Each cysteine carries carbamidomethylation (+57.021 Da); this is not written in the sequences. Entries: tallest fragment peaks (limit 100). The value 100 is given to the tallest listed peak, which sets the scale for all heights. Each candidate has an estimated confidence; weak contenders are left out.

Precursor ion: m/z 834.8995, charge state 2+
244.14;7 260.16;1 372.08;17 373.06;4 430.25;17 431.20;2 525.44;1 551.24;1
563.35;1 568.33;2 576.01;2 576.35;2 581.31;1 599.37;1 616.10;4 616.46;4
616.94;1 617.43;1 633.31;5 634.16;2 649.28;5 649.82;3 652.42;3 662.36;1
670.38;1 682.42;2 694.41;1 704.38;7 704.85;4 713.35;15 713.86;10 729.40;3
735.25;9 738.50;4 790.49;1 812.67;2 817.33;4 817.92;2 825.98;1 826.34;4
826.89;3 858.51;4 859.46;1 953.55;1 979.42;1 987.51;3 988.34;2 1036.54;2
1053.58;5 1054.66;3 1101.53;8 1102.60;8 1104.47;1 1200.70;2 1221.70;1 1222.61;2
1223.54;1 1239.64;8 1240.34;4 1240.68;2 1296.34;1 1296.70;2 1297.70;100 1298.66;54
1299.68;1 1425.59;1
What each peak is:
- 430.25: y4
- 616.46: y5
- 729.40: y6
- 858.51: y7
- 987.51: y8
- 1101.53: y9
- 1297.70: y11
- 649.28: y11 2+
- 713.35: y12 2+
- 244.14: b2
- 372.08: b3
- 568.33: b5
- 1053.58: b9
- 1239.64: b10
- 704.38: y12-H2O 2+
- 373.06: b3 iso1
- 431.20: y4 iso1
- 859.46: y7 iso1
- 988.34: y8 iso1
- 1054.66: b9 iso1
- 1298.66: y11 iso1
Putative peptide: GWQPVNEELWGPEK [almost certain, 99%]
Chemical formula: C77H109N19O23
Share of listed intensity explained: 71%
Cleavages seen: 8 of 13
Species: Prymnesium parvum
Neutral mass: 1667.784 Da
Order not fixed by the main ion series: G1-W2, P4-V5, G11-K14

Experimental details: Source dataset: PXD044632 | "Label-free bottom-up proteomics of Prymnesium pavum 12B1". Material from Prymnesium parvum was analysed. Enzyme: trypsin. Instrument: Orbitrap Fusion, CID. MS2 resolution: low (0.5 m/z tolerance).